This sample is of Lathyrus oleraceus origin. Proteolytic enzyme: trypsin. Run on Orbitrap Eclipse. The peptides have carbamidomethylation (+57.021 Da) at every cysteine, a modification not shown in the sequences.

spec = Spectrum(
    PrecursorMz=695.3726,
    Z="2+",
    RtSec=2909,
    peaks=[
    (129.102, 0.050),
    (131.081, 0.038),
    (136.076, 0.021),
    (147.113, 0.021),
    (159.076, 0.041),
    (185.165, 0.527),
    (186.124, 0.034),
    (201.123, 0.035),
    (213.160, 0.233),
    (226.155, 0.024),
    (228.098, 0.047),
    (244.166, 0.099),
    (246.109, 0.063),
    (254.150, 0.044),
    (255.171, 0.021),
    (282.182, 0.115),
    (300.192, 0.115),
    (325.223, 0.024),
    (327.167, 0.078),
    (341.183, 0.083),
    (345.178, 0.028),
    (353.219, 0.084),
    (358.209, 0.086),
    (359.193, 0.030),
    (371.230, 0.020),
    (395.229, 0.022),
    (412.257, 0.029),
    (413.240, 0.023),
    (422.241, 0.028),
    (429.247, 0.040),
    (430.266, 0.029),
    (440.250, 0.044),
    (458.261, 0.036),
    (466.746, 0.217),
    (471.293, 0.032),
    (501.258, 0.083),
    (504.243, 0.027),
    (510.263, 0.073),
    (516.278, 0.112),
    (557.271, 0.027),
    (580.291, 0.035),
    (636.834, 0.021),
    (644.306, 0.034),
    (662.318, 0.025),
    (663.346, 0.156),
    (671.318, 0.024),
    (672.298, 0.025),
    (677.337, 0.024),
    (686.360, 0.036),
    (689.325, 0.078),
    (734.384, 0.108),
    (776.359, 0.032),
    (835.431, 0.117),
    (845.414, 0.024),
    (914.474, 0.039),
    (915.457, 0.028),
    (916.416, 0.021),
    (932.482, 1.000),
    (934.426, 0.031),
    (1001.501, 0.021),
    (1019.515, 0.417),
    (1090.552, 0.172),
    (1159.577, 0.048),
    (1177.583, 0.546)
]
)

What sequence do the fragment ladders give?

With m/z 695.3726 and charge 2+, the precursor has a neutral mass of 1388.731 Da.

From a start of water plus a proton (19.018), the y ions read from the C-terminal end:
y1 147.113: +128.095 = K
y2 244.166: +97.053 = P
y3 358.209: +114.043 = N
y4 429.247: +71.038 = A
y5 516.278: +87.031 = S
y6 663.346: +147.068 = F
y7 734.384: +71.038 = A
y8 835.431: +101.047 = T
y9 932.482: +97.051 = P
y10 1019.515: +87.033 = S
y11 1090.552: +71.037 = A
y12 1177.583: +87.031 = S
Delta mass, final y ion to intact peptide (MH+): 212.15 = a gap consistent with L/I + V

Series: b; read from: N-terminus; start: a proton (1.007):
b2 213.160: +212.153 = a gap consistent with L/I + V
b3 300.192: +87.032 = S
b4 371.230: +71.038 = A
b5 458.261: +87.031 = S

Together the steps give <gap 212.153>SASPTAFSANPK, with each open stretch written as its mass.

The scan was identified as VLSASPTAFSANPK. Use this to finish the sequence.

The gap of 212.153 is VL, calculated 212.152.
Total: 1388.730 Da calculated, 1388.731 Da from the precursor.

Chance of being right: 99%
Labelled peaks: 147.11 is y1, 244.17 is y2, 358.21 is y3, 429.25 is y4, 516.28 is y5, 663.35 is y6, 734.38 is y7, 835.43 is y8, 932.48 is y9, 466.75 is y9(2+), 1019.52 is y10, 510.26 is y10(2+), 1090.55 is y11, 1177.58 is y12, 213.16 is b2, 300.19 is b3, 371.23 is b4, 458.26 is b5, 129.10 is y1-H2O, 226.16 is y2-H2O, 341.18 is y3-NH3, 914.47 is y9-H2O, 915.46 is y9-NH3, 1001.50 is y10-H2O, 501.26 is y10-H2O(2+), 1159.58 is y12-H2O, 580.29 is y12-H2O(2+), 636.83 is y13-H2O(2+), 282.18 is b3-H2O, 353.22 is b4-H2O, 440.25 is b5-H2O, 185.17 is a2, 430.27 is a5, 131.08 is int SA-CO, 159.08 is int SA, 201.12 is int LS, 228.10 is int SAS-H2O, 246.11 is int SAS, 359.19 is int LSAS, 504.24 is int PTAFS